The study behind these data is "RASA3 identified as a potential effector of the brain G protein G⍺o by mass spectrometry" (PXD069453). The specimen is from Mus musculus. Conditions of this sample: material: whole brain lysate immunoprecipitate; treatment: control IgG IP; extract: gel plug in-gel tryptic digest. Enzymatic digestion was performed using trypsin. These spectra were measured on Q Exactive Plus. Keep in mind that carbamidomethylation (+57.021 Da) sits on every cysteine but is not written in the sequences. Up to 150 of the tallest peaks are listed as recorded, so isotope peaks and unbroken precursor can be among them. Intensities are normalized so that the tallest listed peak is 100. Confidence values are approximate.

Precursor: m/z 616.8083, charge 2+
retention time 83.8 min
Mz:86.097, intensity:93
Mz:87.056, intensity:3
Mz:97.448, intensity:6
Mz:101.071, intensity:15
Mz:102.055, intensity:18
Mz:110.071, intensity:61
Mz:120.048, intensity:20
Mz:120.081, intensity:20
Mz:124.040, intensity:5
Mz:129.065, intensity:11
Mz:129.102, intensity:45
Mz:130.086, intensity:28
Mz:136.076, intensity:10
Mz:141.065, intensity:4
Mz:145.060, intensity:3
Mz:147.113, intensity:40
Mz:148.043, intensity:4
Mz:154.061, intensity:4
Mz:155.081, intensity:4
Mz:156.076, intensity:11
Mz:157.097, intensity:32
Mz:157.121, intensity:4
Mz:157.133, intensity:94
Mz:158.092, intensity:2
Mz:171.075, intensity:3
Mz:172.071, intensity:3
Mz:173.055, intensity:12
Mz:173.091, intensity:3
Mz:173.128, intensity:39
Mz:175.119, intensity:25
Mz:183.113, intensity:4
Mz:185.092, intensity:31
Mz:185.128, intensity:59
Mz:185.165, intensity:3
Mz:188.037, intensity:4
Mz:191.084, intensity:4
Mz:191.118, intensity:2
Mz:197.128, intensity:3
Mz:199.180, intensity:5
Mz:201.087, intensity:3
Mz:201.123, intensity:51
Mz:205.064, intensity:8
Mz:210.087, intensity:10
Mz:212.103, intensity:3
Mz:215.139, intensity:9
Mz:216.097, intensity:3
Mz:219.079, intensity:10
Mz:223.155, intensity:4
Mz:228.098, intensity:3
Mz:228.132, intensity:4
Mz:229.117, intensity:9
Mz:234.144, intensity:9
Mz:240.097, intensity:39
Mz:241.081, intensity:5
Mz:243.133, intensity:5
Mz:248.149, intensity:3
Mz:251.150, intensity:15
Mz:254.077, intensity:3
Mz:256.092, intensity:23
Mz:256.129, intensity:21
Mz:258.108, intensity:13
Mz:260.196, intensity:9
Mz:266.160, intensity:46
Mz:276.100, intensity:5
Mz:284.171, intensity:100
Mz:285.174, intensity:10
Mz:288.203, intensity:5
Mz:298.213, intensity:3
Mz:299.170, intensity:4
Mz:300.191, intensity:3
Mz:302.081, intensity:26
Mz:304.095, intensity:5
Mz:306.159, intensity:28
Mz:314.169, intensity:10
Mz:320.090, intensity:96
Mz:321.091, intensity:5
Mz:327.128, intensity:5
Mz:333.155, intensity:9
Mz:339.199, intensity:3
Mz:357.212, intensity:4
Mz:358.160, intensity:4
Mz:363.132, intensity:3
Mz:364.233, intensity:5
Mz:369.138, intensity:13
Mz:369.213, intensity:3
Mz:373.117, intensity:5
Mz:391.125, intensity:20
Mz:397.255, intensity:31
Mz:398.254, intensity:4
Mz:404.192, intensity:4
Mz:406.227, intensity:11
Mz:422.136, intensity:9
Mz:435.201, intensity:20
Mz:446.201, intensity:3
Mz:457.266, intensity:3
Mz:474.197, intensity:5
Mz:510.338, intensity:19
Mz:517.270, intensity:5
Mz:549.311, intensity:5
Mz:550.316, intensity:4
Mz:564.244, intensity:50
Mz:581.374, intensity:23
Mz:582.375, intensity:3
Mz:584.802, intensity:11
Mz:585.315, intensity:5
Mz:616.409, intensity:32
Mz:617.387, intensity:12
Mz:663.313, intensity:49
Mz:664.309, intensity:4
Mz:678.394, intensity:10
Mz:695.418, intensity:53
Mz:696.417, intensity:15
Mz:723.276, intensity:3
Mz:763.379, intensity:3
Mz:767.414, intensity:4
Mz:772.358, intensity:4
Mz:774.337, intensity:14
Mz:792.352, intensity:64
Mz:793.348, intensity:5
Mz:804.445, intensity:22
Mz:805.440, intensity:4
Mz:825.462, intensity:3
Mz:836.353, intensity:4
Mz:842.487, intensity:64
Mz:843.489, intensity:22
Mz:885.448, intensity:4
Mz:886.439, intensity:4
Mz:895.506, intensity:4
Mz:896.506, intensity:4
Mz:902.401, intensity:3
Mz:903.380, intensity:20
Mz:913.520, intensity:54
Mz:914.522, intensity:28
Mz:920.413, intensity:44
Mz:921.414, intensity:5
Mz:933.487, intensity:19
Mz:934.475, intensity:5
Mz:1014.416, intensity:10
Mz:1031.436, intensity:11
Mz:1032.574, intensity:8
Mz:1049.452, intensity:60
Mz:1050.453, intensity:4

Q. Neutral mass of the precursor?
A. 1231.602 Da, the result of (m/z minus 1.00728) times 2.

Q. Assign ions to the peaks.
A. 147.113 = y(1), 284.171 = y(2), 397.255 = y(3), 510.338 = y(4), 581.374 = y(5), 695.418 = y(6), 842.487 = y(7), 913.520 = y(8), 457.266 = y(8)(2+), 173.055 = b(2), 320.090 = b(3), 391.125 = b(4), 723.276 = b(7), 836.353 = b(8), 129.102 = y(1)-18, 130.086 = y(1)-17, 266.160 = y(2)-18, 678.394 = y(6)-17, 825.462 = y(7)-17, 256.092 = b(3)-64, 302.081 = b(3)-18, 327.128 = b(4)-64, 373.117 = b(4)-18, 474.197 = b(5)-64, 772.358 = b(8)-64, 885.448 = b(9)-64, 145.060 = a(2), 363.132 = a(4), 276.100 = GM[+15.9949]A internal, 298.213 = ALI internal, 299.170 = NAL internal, 333.155 = AFN internal, 364.233 = LIH internal, 404.192 = AFNA internal, 86.097 = immonium L/I, 87.056 = immonium N, 110.071 = immonium H, 120.081 = immonium F, 285.174 = y(2) isotope, 321.091 = b(3) isotope, 582.375 = y(5) isotope, 696.417 = y(6) isotope, 843.489 = y(7) isotope, 914.522 = y(8) isotope

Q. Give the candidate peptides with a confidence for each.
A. DGM[+15.9949]AFNALIHK, probability 99%

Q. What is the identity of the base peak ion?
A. m/z: 284.171 | Ion: y(2) | Description: the last 2 residues (HK), charge 1+

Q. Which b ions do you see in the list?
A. b2, b3, b4, b7 and b8.

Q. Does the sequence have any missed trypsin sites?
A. No missed sites.

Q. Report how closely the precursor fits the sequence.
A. The calculated value is m/z 616.8082, and the resulting error is +0.1 ppm.